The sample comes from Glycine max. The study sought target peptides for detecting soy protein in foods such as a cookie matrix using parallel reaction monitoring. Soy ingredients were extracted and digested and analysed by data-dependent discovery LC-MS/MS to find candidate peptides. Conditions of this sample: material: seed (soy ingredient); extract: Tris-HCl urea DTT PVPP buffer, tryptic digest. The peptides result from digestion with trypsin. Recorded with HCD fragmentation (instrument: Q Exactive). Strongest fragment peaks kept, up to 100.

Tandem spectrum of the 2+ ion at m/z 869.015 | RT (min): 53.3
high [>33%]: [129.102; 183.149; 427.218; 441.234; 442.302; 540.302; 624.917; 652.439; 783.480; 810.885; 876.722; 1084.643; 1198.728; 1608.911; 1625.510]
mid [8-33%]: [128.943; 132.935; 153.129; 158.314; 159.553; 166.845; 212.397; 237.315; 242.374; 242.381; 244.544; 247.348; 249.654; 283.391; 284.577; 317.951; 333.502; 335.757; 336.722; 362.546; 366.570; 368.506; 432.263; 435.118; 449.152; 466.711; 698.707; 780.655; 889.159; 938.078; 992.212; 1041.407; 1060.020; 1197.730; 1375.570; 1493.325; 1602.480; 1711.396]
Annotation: 442.302 = y4, 1084.643 = y10, 441.234 = b4, 540.302 = b5, 652.439 = y6, 1198.728 = y11 isotope, 129.102 = y1-H2O, 427.218 = PTEV internal, 783.480 = y7, 183.149 = a2, 1197.730 = y11
Possible identities:
  LPTEVISTIMPLPVVK | 0.90
Modifications: none
Calculated mass: 1736.0158 Da
Matched intensity: 33%
Backbone bonds with an ion: 6 of 15
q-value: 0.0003
Stretches of unproven order: L1-E4, S7-I9, P11-L12, P13-K16